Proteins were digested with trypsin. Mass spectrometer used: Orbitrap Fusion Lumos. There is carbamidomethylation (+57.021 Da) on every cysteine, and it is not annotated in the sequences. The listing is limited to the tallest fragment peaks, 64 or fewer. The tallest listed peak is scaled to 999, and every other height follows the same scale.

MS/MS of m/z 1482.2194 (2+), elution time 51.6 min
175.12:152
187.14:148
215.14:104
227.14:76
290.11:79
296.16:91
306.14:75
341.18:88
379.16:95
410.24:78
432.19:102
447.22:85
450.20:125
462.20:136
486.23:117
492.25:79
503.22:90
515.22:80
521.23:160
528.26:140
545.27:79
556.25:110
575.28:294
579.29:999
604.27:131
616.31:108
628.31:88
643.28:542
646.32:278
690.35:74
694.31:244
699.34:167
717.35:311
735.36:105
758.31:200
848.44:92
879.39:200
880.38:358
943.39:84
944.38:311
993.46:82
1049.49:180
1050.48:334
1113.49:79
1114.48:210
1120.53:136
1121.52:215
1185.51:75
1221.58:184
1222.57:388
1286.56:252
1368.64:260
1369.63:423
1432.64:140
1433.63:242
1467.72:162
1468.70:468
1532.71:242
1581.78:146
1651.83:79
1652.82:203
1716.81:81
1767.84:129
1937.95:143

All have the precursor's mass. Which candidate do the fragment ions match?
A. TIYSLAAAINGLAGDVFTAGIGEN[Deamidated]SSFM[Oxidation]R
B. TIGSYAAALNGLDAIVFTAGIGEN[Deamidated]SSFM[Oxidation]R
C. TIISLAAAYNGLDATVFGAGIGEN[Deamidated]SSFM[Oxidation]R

(B)

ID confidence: almost certain
Peak labels: 175.12 (y1) | 556.25 (y4) | 643.28 (y5) | 758.31 (y6) | 944.38 (y8) | 1114.48 (y10) | 1185.51 (y11) | 1286.56 (y12) | 1433.63 (y13) | 1532.71 (y14) | 1716.81 (y16) | 1221.58 (y24²⁺) | 215.14 (b2) | 735.36 (b8) | 848.44 (b9) | 579.29 (y5-CH4SO) | 694.31 (y6-CH4SO) | 880.38 (y8-CH4SO) | 993.46 (y9-CH4SO) | 1050.48 (y10-CH4SO) | 1121.52 (y11-CH4SO) | 1222.57 (y12-CH4SO) | 1369.63 (y13-CH4SO) | 1468.70 (y14-CH4SO) | 1581.78 (y15-CH4SO) | 1652.82 (y16-CH4SO) | 1767.84 (y17-CH4SO) | 1937.95 (y19-CH4SO) | 1049.49 (y20-H2O²⁺) | 341.18 (b4-H2O) | 575.28 (b6-H2O) | 646.32 (b7-H2O) | 717.35 (b8-H2O) | 187.14 (a2) | 306.14 (int YAA) | 379.16 (int GSYA)